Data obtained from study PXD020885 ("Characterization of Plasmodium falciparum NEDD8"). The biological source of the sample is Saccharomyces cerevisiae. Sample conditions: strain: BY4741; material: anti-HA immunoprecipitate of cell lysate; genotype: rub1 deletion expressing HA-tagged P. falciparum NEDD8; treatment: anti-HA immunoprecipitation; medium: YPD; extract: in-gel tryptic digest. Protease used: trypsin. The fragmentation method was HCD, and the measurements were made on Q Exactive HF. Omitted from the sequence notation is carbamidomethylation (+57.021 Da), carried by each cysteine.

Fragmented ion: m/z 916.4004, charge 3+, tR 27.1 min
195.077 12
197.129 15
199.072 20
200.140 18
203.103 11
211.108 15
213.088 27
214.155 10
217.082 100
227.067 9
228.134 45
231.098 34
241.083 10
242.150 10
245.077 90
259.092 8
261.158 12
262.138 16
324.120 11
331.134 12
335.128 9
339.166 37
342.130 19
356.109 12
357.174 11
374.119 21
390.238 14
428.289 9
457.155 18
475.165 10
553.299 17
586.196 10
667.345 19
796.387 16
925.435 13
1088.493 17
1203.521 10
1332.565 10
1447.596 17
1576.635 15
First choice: DEETEVQLNLEDEDYEENYKDK [99%]
Mods: none; Formula: C115H171N27O51; Calculated monoisotopic mass: 2746.1617 Da; Mass error: +6.4 ppm; Bonds covered: 14 of 21; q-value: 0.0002; Protein match: FACT complex subunit POB3 (POB3, Q04636); Species: Saccharomyces cerevisiae; Stretches of unproven order: D1-E2, E5-L10, D21-K22
Fragment matches:
262.138 → y2
390.238 → y3
553.299 → y4
667.345 → y5
796.387 → y6
925.435 → y7
1088.493 → y8
1203.521 → y9
1332.565 → y10
1447.596 → y11
1576.635 → y12
245.077 → b2
374.119 → b3
475.165 → b4
227.067 → b2-H2O
356.109 → b3-H2O
457.155 → b4-H2O
586.196 → b5-H2O
217.082 → a2
200.140 → internal VQ-CO
203.103 → internal ET-CO
213.088 → internal ET-H2O
214.155 → internal QL-CO
228.134 → internal VQ
231.098 → internal ET
241.083 → internal EE-H2O
242.150 → internal QL
259.092 → internal EE